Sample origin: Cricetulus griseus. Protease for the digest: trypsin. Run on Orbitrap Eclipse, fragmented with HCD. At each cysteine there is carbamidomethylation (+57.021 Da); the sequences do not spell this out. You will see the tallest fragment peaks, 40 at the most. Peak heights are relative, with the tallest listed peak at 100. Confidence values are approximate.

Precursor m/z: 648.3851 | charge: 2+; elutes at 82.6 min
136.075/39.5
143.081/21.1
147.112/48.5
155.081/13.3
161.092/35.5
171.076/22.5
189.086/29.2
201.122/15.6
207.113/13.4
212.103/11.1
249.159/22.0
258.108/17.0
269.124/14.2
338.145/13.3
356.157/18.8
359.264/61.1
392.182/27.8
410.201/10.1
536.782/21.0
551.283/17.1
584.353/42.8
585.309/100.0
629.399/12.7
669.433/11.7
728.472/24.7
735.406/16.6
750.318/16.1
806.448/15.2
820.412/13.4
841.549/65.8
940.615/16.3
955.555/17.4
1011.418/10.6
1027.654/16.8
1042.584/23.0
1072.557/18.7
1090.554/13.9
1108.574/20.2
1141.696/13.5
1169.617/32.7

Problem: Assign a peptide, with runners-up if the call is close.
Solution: GPNSVLVQQLIK 99%

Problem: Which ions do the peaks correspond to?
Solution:
y7 841.549
y1 147.112
y6 728.472
b4 356.157
b6-NH3 551.283
y9 1027.654
y8 940.615
b3 269.124
y10 1141.696
b4-H2O 338.145
b2 155.081
y5 629.399

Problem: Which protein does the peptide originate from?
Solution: Serine/threonine-protein phosphatase 6 regulatory subunit 3 isoform X1 (Ppp6r3, A0A9J7JKW5), residues 475 to 486.

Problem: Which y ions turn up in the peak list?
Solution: y1, y5, y6, y7, y8, y9 and y10.

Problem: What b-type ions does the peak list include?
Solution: b2, b3 and b4.